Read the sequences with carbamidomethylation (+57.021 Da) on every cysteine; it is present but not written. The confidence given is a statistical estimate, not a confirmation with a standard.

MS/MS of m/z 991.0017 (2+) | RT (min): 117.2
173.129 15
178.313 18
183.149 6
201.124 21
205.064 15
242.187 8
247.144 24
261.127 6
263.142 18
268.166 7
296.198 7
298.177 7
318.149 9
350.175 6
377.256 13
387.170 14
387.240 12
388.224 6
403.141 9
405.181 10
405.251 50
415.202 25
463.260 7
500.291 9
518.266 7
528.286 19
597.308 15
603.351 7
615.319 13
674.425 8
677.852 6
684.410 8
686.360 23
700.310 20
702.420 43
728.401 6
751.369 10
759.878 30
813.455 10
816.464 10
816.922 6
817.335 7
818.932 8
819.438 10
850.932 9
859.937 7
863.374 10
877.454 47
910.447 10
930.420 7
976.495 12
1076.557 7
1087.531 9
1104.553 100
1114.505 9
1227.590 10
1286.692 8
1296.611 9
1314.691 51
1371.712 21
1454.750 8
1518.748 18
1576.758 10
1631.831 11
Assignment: KIYPTVNCQPLGM[Oxidation]ISLM
Confidence: 99%
Modified residues: oxidation on M13
Chemical formula: C87H145N21O25S3
Theoretical neutral mass: 1979.9883 Da
Error: +0.3 ppm
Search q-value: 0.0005
Taxon: Homo sapiens
Measured neutral mass: 1979.989 Da
Cleavage: one end was not made by the enzyme
Peak labels:
173.129 15 int TV-CO
178.313 18 ?
183.149 6 ?
201.124 21 int TV
205.064 15 int GM[Oxidation]
242.187 8 b2
247.144 24 ?
261.127 6 int M[Oxidation]I
263.142 18 y2
268.166 7 int PLG
296.198 7 ?
298.177 7 int PTV
318.149 9 int LGM[Oxidation]
350.175 6 y3
377.256 13 a3
387.170 14 ?
387.240 12 b3-H2O
388.224 6 b3-NH3
403.141 9 int NCQ
405.181 10 int GM[Oxidation]IS
405.251 50 b3
415.202 25 int PLGM[Oxidation]
463.260 7 y4
500.291 9 ?
518.266 7 ?
528.286 19 int PLGM[Oxidation]I
597.308 15 ?
603.351 7 b5
615.319 13 int PLGM[Oxidation]IS
674.425 8 a6
677.852 6 b12-NH3(2+)
684.410 8 b6-H2O
686.360 23 b12(2+)
700.310 20 int PTVNCQ
702.420 43 b6
728.401 6 ?
751.369 10 b13-NH3(2+)
759.878 30 b13(2+)
813.455 10 y8-CH4SO
816.464 10 b7
816.922 6 ?
817.335 7 ?
818.932 8 ?
819.438 10 ?
850.932 9 b15-H2O(2+)
859.937 7 b15(2+)
863.374 10 ?
877.454 47 y8
910.447 10 ?
930.420 7 ?
976.495 12 b8
1076.557 7 a9
1087.531 9 b9-NH3
1104.553 100 b9
1114.505 9 ?
1227.590 10 ?
1286.692 8 a11
1296.611 9 ?
1314.691 51 b11
1371.712 21 b12
1454.750 8 b13-CH4SO
1518.748 18 b13
1576.758 10 y14
1631.831 11 b14

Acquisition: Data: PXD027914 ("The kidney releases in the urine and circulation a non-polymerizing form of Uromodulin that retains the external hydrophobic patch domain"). Sample: Homo sapiens. Sample details: method: Orbitrap Fusion Lumos, trypsin digest, EThcD. The peptides result from digestion with trypsin. The fragmentation method was HCD.